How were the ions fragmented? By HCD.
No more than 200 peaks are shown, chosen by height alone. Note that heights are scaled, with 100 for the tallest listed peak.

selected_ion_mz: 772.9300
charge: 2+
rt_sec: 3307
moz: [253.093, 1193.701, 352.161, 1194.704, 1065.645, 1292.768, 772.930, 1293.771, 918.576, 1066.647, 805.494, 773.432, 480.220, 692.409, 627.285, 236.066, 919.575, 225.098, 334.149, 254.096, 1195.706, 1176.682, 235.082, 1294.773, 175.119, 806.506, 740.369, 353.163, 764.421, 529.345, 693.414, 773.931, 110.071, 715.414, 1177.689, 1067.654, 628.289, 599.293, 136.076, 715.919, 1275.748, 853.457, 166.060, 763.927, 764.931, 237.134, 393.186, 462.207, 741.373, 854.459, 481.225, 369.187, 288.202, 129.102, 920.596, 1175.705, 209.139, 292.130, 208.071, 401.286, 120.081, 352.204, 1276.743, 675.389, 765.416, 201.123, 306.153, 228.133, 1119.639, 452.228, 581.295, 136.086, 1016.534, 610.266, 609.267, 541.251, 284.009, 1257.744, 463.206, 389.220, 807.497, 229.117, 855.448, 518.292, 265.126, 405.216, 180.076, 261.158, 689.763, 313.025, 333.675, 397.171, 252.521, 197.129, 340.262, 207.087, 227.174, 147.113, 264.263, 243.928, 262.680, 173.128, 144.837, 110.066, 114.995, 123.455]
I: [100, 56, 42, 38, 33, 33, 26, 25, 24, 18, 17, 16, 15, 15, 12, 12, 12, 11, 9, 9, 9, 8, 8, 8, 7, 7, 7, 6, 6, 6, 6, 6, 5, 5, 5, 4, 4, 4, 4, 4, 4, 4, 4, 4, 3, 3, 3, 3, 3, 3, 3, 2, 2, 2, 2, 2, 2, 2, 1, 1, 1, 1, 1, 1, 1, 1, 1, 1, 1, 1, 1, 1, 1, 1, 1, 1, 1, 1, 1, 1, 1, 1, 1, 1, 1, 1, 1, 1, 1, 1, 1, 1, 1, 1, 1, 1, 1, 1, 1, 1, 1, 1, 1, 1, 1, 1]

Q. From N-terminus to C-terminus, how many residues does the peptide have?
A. It has 12 residues.

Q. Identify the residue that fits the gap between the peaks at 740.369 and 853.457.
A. The separation is 113.088, consistent with leucine or isoleucine (L/I) at residue mass 113.084.

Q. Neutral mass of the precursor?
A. (m/z − 1.00728) × 2 = 1543.845 Da.

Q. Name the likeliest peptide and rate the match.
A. DHVQFLIYQILR
ID confidence: very high, 99%

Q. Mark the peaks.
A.
110.071	immonium H
120.081	immonium F
136.076	immonium Y
175.119	y1
209.139	internal HV-28
225.098	a2
227.174	internal LI
228.133	internal VQ
235.082	b2-18
237.134	internal HV
253.093	b2
254.096	b2 isotope
261.158	internal FL
288.202	y2
292.130	internal YQ
334.149	b3-18
352.161	b3
353.163	b3 isotope
389.220	internal QFL
401.286	y3
405.216	internal IYQ
452.228	a4
462.207	b4-18
463.206	b4-18 isotope
480.220	b4
481.225	b4 isotope
518.292	internal LIYQ
529.345	y4
599.293	a5
610.266	b5-17
627.285	b5
628.289	b5 isotope
675.389	y5-17
692.409	y5
693.414	y5 isotope
715.414	y11^2+
715.919	y11^2+ isotope
740.369	b6
741.373	b6 isotope
763.927	precursor-18^2+
764.421	precursor-17^2+
772.930	precursor^2+
773.432	precursor^2+ isotope
773.931	precursor^2+ 2nd isotope
805.494	y6
853.457	b7
854.459	b7 isotope
918.576	y7
919.575	y7 isotope
1065.645	y8
1066.647	y8 isotope
1067.654	y8 2nd isotope
1176.682	y9-17
1177.689	y9-17 isotope
1193.701	y9
1194.704	y9 isotope
1195.706	y9 2nd isotope
1275.748	y10-17
1276.743	y10-17 isotope
1292.768	y10
1293.771	y10 isotope
1294.773	y10 2nd isotope

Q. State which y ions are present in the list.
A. y1, y2, y3, y4, y5, y6, y7, y8, y9, y10 and y11.

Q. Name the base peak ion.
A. The peak at m/z 253.093 is assigned to b2, which represents the first 2 residues (DH), charge 1+.

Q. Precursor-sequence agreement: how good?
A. The theoretical value, m/z 772.9328, yields a relative error of -3.7 ppm.

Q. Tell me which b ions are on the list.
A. b2, b3, b4, b5, b6 and b7.